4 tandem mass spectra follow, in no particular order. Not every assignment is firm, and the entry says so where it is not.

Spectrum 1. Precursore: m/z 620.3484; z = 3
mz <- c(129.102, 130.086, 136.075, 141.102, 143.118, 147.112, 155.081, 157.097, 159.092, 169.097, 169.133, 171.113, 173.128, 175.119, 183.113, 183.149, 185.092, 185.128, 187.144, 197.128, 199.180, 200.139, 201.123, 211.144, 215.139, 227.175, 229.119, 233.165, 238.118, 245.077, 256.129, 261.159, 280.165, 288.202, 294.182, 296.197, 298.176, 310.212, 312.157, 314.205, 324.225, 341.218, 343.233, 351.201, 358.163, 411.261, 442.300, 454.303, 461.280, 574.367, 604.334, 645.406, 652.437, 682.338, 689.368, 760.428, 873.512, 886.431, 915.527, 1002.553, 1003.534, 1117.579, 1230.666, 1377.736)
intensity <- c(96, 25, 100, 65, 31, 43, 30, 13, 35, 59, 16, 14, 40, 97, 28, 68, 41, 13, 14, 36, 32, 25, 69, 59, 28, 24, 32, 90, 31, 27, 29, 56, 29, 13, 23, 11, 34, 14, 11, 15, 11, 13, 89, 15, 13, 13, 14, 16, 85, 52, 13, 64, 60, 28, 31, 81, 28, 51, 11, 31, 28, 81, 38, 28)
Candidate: APSIIFIDELDAIGTKR (confidence 99%)
Modified residues: none
Calculated monoisotopic mass: 1858.0200 Da
Bond coverage: 12 of 16
From protein: 26S proteasome regulatory subunit 6A (PSMC3, P17980)
Measured neutral mass: 1858.023 Da
Matched peaks:
  175.12 y1
  461.28 y4
  760.43 y7
  1117.58 y10
  141.10 a2
  645.41 y6
  169.10 b2
  574.37 y5
  1230.67 y11
  298.18 int. PSI
  689.37 y12++
  238.12 b3-H2O
  1002.55 y9
  256.13 b3
  280.17 int. PSI-H2O
  1377.74 y12
  873.51 y8
  314.21 int. SII
  351.20 b4-H2O
  411.26 int. PSII
  296.20 int. SII-H2O

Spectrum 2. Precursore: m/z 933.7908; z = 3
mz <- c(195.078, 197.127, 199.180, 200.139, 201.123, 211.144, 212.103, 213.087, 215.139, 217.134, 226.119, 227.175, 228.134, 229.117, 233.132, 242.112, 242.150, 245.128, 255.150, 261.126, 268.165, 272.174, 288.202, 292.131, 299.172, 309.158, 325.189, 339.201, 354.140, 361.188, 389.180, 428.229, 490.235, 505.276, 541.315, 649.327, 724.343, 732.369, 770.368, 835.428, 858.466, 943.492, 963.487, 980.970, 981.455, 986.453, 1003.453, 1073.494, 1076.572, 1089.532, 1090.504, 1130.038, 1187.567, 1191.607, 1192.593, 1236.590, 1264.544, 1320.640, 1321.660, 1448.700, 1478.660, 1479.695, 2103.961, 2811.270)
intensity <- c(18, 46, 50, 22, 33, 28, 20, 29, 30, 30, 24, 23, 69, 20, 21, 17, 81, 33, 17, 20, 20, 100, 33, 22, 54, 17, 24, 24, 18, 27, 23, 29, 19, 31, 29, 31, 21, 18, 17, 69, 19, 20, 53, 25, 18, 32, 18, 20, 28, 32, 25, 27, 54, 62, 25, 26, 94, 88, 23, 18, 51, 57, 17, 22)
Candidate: GALWILGEYC(cam)STKEDIQSVMTEIR (confidence 90%)
Modified residues: carbamidomethylation on C10
Calculated monoisotopic mass: 2798.3619 Da
Bond coverage: 11 of 23
From protein: Coatomer subunit beta (COPB1, P53618)
Measured neutral mass: 2798.351 Da
Matched peaks:
  1320.64 y11
  242.15 b3
  835.43 y7
  1191.61 y10
  963.49 y8
  288.20 y2
  649.33 y5
  541.32 b5
  428.23 b4
  1076.57 y9
  1130.04 y19++
  1073.49 y18++

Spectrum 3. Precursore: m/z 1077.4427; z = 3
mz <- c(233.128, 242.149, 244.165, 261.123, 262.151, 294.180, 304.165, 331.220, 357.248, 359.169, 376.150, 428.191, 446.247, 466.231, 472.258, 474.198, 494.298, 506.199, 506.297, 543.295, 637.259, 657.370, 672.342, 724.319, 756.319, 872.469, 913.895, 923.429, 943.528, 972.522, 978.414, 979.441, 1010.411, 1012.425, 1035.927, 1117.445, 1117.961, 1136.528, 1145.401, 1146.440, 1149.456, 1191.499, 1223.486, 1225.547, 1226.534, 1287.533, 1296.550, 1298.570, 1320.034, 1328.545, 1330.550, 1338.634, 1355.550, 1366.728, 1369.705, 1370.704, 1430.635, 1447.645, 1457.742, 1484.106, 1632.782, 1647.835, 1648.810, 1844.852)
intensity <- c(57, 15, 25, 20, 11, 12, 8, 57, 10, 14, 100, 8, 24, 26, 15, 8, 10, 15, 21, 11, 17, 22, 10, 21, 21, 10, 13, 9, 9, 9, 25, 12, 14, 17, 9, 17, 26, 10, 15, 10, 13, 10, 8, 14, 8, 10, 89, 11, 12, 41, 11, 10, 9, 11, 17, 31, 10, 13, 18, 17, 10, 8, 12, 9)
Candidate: AQPYDPNFYDETYDYGGFTMM(ox)FDDRR (confidence 70%); else AQPYDPNFYDETYDYGGFTM(ox)MFDDRR (confidence 20%)
From protein: Heterogeneous nuclear ribonucleoprotein K (HNRNPK, P61978)
Measured neutral mass: 3229.306 Da
Matched peaks, taking the likeliest candidate:
  331.22 y2
  1328.55 y21++
  978.41 y16-CH4SO++
  446.25 y3
  724.32 y12-CH4SO++
  756.32 y12++
  1010.41 y16++
  1149.46 y18++
  1447.65 y12-CH4SO
  1320.03 y21-NH3++
  428.19 y6++
Apparently also in the isolation window: KYTLPPGVDPTQVSSSLSPEGTLTVEAPMPK [z=3] - y2 244.17, y4 472.26, b4 506.30, y5 543.30, y6 672.34, y13 1369.71

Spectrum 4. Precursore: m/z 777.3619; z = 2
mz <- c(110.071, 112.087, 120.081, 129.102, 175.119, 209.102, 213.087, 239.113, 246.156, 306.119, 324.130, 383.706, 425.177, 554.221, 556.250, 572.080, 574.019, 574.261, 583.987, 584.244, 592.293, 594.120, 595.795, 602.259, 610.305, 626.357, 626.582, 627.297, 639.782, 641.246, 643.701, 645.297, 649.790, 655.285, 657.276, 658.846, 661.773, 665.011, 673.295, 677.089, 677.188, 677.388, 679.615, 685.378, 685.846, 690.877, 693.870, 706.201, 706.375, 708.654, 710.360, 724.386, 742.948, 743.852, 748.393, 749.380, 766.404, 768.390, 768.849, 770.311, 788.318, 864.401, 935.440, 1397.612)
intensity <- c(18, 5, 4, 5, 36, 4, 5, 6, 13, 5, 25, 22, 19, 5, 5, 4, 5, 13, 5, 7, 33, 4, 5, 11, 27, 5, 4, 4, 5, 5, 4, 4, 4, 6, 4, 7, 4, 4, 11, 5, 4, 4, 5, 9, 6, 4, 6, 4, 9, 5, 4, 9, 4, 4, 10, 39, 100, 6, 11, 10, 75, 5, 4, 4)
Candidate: FSETHADPHNSRR (confidence 90%)
Modified residues: none
Calculated monoisotopic mass: 1552.7131 Da
Bond coverage: 5 of 12
From protein: Stearoyl-CoA desaturase (SCD, O00767)
Measured neutral mass: 1552.709 Da
Matched peaks:
  766.40 y6
  788.32 b7
  749.38 y6-NH3
  175.12 y1
  592.29 int. PHNSR
  324.13 int. HAD
  383.71 y6++
  425.18 int. THAD
  110.07 imm. H
  574.26 a5
  673.30 b6
  768.85 prec-NH3++
  602.26 b5
  770.31 b7-H2O
  748.39 y6-H2O
  584.24 b5-H2O
  655.29 b6-H2O
  239.11 int. TH
  112.09 imm. R-NH3
  864.40 y7-NH3
  595.80 y10++
  213.09 int. DP
  209.10 int. HA
  120.08 imm. F
  935.44 y8-NH3
  645.30 a6

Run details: The sample was taken from Homo sapiens. The study examines how stable lentiviral overexpression of HDAC5 changes the proteome of four urothelial carcinoma cell lines (RT112, VM-Cub-1, SW1710, UM-UC-3), each compared with its vector-only control. A benign immortalized urothelial cell line (HBLAK) with vector only was included as a non-cancerous reference. Cells lysed in urea/thiourea/CHAPS buffer, proteins stacked in acrylamide gel, in-gel trypsin digestion; label-free LC-MS on Ultimate 3000 RSLC with 2 h gradient and Q Exactive Plus, data-dependent top10; MaxQuant LFQ. Cleavage enzyme: trypsin. The data were collected using HCD fragmentation.